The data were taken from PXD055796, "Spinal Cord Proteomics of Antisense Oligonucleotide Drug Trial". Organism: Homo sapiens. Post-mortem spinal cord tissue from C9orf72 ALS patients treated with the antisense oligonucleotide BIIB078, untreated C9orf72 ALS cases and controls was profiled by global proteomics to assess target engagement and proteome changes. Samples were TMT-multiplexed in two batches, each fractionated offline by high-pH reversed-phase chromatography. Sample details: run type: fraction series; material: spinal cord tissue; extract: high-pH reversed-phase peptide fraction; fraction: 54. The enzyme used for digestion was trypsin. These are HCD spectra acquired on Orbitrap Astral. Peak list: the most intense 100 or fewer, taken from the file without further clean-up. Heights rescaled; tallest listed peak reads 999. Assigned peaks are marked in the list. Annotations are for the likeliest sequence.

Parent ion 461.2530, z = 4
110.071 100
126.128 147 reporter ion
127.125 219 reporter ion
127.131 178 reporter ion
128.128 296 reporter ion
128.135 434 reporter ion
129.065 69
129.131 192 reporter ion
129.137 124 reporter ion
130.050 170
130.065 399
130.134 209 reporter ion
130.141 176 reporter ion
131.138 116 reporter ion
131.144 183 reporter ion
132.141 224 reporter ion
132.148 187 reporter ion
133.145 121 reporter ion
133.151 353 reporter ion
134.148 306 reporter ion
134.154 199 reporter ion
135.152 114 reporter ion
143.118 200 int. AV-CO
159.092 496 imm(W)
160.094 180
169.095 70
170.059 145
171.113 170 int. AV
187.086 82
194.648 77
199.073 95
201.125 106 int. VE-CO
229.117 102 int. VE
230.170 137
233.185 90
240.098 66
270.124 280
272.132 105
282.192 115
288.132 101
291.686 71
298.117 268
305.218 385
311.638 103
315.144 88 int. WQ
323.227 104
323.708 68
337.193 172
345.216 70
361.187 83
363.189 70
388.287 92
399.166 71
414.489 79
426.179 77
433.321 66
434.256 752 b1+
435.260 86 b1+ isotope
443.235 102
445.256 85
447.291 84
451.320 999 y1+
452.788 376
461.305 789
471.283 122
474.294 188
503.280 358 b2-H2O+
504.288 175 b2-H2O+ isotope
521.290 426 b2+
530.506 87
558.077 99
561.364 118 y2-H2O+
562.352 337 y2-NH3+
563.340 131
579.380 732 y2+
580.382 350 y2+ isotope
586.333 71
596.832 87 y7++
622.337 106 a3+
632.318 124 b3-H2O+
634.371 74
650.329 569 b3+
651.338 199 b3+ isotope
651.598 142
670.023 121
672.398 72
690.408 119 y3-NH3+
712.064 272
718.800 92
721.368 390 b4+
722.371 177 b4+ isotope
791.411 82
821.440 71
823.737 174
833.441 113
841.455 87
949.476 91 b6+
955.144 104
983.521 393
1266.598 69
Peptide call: [TMTpro]-ESEAVEWQQK[TMTpro]
Probability: 99%
Modified residues: a TMTpro tag on the N-terminus and a TMTpro tag on K10; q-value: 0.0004; Protein: Moesin (MSN, P26038); Protein positions: 439-448; Species: Homo sapiens